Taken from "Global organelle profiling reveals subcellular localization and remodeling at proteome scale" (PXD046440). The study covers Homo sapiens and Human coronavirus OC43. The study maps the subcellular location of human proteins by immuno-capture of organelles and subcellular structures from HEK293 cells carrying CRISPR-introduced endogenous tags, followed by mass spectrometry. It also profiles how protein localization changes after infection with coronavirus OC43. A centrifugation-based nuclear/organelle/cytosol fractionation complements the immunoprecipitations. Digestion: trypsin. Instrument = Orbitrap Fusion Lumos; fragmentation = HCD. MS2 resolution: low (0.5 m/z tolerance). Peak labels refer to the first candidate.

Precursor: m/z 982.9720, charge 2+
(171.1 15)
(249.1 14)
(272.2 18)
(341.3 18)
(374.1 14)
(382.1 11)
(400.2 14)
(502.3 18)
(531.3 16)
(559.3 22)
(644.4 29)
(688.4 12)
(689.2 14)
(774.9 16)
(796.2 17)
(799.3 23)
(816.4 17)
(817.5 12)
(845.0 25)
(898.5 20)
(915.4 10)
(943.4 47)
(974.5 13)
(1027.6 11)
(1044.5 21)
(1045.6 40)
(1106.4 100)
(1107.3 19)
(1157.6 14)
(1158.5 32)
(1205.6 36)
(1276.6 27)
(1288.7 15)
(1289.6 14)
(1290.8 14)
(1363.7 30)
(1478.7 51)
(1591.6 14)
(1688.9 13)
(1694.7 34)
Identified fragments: 502.3 is y4, 559.3 is y5 +G, 688.4 is y6 +E, 816.4 is y7 +Q, 915.4 is y8 +V, 1044.5 is y9 +E, 1157.6 is y10 +I, 1288.7 is y11 +M, 796.2 is y14(2+) +SSQ, 374.1 is b3 +FEP, 1276.6 is b11, 898.5 is y8-NH3, 1027.6 is y9-NH3, 249.1 is a2, 817.5 is y7 isotope, 1289.6 is y11 isotope
Candidate peptides:
- FEPSSQMIEVQEGQNLK isolated at M+1 (low, 40%)
- FEPSSQ[Deamidated]MIEVQEGQNLK (very low, 35%)
Precursor neutral mass: 1963.929 Da (M+1 peak)